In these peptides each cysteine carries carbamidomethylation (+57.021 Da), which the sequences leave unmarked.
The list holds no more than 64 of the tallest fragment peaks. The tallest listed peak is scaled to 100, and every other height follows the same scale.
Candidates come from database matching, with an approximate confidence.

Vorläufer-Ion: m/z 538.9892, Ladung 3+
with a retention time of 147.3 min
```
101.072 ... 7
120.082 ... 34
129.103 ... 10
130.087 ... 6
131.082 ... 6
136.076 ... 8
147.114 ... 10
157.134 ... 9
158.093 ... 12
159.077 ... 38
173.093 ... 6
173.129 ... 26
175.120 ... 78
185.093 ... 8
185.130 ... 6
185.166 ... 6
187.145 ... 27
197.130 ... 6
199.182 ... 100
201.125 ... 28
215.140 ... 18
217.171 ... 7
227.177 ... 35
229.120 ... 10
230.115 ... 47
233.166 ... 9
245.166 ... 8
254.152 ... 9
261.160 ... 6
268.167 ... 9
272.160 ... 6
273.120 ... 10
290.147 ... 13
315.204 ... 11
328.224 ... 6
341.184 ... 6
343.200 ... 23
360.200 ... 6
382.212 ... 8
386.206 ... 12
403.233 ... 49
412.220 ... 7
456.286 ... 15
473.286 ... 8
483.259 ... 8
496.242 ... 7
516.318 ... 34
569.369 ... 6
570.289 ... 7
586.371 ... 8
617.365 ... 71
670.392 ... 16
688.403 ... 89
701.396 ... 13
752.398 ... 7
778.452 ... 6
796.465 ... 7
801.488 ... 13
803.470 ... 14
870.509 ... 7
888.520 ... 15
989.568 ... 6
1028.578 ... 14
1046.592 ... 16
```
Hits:
1. IITGALGTSIATILDR, almost certain
Intensity explained: 79%
Neutral mass: 1613.946 Da
Assigned peaks:
ion	m/z
internal TG-28	131.082
internal AL-28	157.134
y1-17	158.093
internal TG	159.077
internal AT	173.093
internal SI-28	173.129
y1	175.120
internal AL	185.130
internal IT-28	187.145
internal IT-18	197.130
a2	199.182
internal SI	201.125
internal IT	215.140
b2	227.177
internal LD	229.120
internal TGA	230.115
internal ITG-18	254.152
internal ITG	272.160
y2-17	273.120
y2	290.147
b3	328.224
internal ITGA	343.200
y3-17	386.206
y3	403.233
b5	456.286
y4	516.318
b6	569.369
y5	617.365
y6-18	670.392
y6	688.403
b9-18	796.465
y7	801.488
y8-18	870.509
y8	888.520
y9	989.568
y10-18	1028.578
y10	1046.592

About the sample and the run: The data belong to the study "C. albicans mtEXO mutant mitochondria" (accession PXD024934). Species: Candida albicans. Recorded for this sample: material: isolated mitochondria; extract: FASP trypsin digest. Peptides were produced with trypsin as the protease. Mass spectrometer: LTQ Orbitrap Elite. Fragmentation method: HCD.